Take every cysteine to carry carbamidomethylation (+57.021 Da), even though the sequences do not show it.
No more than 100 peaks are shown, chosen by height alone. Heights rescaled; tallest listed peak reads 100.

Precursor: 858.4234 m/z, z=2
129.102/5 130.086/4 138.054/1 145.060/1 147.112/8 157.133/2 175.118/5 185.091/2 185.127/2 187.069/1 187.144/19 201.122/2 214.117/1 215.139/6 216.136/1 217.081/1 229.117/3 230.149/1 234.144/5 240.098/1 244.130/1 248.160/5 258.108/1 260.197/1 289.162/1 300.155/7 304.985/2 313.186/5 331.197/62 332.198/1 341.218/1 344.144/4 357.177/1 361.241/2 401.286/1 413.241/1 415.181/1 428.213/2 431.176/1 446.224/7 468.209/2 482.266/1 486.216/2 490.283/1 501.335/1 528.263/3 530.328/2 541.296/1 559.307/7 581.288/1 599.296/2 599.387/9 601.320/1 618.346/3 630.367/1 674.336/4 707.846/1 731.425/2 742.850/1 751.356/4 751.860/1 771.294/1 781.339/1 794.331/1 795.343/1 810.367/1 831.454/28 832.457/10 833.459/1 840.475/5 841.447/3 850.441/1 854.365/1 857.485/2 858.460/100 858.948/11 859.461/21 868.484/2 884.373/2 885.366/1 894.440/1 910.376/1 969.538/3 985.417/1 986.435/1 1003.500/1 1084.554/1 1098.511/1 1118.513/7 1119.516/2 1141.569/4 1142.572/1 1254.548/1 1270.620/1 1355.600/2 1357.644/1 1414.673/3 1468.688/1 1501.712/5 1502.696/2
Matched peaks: 147.112 y(1) +K, 248.160 y(2) +T, 361.241 y(3) +I, 490.283 y(4) +E, 618.346 y(5) +Q, 731.425 y(6) +I, 868.484 y(7) +H, 969.538 y(8) +T, 1084.554 y(9) +D, 1141.569 y(10) +G, 1270.620 y(11) +E, 1357.644 y(12) +S, 1414.673 y(13) +G, 707.846 y(13)++, 1501.712 y(14) +S, 751.356 y(14)++, 215.139 b(2) +TL, 446.224 b(5) +SGS, 985.417 b(10), 1098.511 b(11) +I, 1355.600 b(13) +QE, 1468.688 b(14) +I, 129.102 y(1)-H2O, 130.086 y(1)-NH3, 230.149 y(2)-H2O, 601.320 y(5)-NH3, 742.850 y(14)-NH3++, 428.213 b(5)-H2O, 187.144 a(2), 751.860 y(14)++ iso1, 1142.572 y(10) iso1
Hits:
  TLSGSEGDTHIQEITK: near certain
Modifications: none; Chemical formula: C71H118N20O29; Precursor mass error: -3.0 ppm; Matched intensity: 22%; Species: Mus musculus; Measured neutral mass: 1714.832 Da

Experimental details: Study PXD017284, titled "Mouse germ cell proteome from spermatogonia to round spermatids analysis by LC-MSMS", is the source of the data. Species: Mus musculus. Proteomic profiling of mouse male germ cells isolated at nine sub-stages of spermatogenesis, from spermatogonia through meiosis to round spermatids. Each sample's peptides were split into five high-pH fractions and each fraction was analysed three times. Recorded for this sample: material: male germ cells; time: round spermatids; fraction: fraction 1. Proteins were cut into peptides with trypsin. Precursors were fragmented using HCD; instrument: Q Exactive HF.